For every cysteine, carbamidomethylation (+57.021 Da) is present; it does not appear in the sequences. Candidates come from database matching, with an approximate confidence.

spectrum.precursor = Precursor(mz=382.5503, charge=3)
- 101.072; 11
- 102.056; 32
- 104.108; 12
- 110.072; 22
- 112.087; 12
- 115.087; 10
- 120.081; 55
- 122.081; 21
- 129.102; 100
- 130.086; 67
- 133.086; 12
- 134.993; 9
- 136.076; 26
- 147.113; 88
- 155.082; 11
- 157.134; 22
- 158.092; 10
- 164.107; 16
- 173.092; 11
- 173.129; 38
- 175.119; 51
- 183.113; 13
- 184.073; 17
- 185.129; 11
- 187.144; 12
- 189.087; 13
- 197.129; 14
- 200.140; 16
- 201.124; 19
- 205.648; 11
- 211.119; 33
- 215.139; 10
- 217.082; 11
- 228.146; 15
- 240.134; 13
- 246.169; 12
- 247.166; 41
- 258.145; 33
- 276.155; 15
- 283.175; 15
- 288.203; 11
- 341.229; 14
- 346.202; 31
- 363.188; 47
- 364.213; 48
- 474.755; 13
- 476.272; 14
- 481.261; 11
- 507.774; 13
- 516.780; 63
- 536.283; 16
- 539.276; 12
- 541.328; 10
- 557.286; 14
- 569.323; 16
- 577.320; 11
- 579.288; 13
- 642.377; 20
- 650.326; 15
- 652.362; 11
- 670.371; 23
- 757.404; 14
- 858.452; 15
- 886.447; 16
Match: LARPMTLSEK (secure, 99%)
Theoretical neutral mass: 1144.6274 Da
Error: +1.4 ppm
Explained intensity: 45%
Backbone bonds with an ion: 8 of 9
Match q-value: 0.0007
Peak identities: 147.113 [y1 +K], 276.155 [y2 +E], 363.188 [y3 +S], 476.272 [y4 +L], 577.320 [y5 +T], 481.261 [y8++ +RPM], 516.780 [y9++ +A], 185.129 [b2 +LA], 341.229 [b3 +R], 569.323 [b5 +PM], 670.371 [b6 +T], 129.102 [y1-H2O], 130.086 [y1-NH3], 258.145 [y2-H2O], 173.092 [y3-H2O++], 507.774 [y9-H2O++], 652.362 [b6-H2O], 157.134 [a2], 541.328 [a5], 642.377 [a6], 102.056 [Imm-E], 112.087 [Imm-R-NH3]

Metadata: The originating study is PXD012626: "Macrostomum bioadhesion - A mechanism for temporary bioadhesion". Taxon: Macrostomum lignano. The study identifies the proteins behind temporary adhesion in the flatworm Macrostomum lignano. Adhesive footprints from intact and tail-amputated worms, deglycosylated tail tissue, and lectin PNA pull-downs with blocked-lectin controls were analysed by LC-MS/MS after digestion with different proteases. The protease here was trypsin. Spectra were recorded on Q Exactive using HCD fragmentation.